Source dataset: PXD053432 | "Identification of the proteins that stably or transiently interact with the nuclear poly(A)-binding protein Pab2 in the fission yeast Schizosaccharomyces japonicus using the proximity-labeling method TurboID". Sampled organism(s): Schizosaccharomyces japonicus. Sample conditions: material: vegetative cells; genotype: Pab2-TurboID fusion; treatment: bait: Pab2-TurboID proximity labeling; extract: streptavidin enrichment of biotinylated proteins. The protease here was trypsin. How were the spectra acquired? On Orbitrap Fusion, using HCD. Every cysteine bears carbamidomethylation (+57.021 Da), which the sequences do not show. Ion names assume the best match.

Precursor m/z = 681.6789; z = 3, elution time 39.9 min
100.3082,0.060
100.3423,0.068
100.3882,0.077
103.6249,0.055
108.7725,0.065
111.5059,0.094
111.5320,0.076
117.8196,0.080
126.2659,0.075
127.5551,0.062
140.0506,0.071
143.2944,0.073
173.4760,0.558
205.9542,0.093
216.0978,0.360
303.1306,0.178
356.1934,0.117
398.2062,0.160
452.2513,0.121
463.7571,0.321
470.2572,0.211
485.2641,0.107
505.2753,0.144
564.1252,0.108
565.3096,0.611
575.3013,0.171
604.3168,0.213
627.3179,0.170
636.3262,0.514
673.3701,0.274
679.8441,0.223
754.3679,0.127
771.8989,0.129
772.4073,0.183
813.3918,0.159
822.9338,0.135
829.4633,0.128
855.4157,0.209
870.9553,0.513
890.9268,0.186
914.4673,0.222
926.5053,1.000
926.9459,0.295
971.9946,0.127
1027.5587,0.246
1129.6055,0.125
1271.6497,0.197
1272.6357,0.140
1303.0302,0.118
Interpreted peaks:
673.3701 y5
829.4633 y7
926.5053 y8
463.7571 y8(2+)
1027.5587 y9
1271.6497 y11
636.3262 y11(2+)
679.8441 y12(2+)
771.8989 y14(2+)
870.9553 y16(2+)
914.4673 y17(2+)
216.0978 b2
303.1306 b3
505.2753 y9-H2O(2+)
627.3179 y11-H2O(2+)
754.3679 b8-H2O
772.4073 y14(2+) M+1
What it could be:
1) TNSPTLASPM(ox)TPGVLEFHK (firm)
Modified residues: oxidation on M10
Share of listed intensity explained: 51%
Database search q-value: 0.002
Source protein: Zinc finger protein Cps3 (cps3, B6JY76)
Organism: Schizosaccharomyces japonicus
Termini: one end was not made by the enzyme
Order taken from the database: T1-N2, P4-T5, L6-A7, P9-M10, G13-V14, L15-K19